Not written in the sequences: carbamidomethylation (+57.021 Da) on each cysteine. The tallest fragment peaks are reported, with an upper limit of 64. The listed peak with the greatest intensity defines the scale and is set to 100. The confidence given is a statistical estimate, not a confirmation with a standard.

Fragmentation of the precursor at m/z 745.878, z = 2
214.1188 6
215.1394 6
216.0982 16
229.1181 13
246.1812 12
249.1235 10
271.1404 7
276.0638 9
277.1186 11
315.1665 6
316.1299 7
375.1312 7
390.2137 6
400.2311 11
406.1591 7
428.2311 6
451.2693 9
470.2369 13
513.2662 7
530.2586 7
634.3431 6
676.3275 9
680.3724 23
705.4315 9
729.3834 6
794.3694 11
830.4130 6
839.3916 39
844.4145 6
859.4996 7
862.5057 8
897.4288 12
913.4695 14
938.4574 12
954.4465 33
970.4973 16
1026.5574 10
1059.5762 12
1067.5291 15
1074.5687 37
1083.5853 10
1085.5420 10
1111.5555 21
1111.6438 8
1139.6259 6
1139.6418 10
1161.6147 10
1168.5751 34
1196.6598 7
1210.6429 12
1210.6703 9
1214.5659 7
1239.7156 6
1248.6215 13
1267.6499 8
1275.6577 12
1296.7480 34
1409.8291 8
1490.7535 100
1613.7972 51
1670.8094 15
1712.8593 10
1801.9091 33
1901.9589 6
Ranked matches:
- LEYGAIDKAPEER - 0.75
Peak identities: 215.1394: a2, 530.2586: y4, 729.3834: y6, 844.4145: y7, 1067.5291: y10-H2O, 1085.5420: y10, 1248.6215: y11, 1490.7535: precursor

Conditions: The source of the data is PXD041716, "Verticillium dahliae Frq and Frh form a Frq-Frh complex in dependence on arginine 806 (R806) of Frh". Sample source (organism): Verticillium dahliae JR2. Mycelia grown 2 days in simulated xylem medium in light; GFP-trap pull-down; chloroform-methanol extraction; trypsin digestion with RapiGest; StageTip cleanup; LC-MS/MS on Q Exactive HF (HCD); MaxQuant/Perseus label-free analysis. Experimental condition: strain: JR2; material: mycelium; medium: simulated xylem medium; time: 2 days; extract: GFP pull-down eluate. The digestion used trypsin. The measurements were made on Q Exactive HF. These are deconvoluted peaks, so an ion of higher charge, the precursor included, can appear at its 1+ m/z.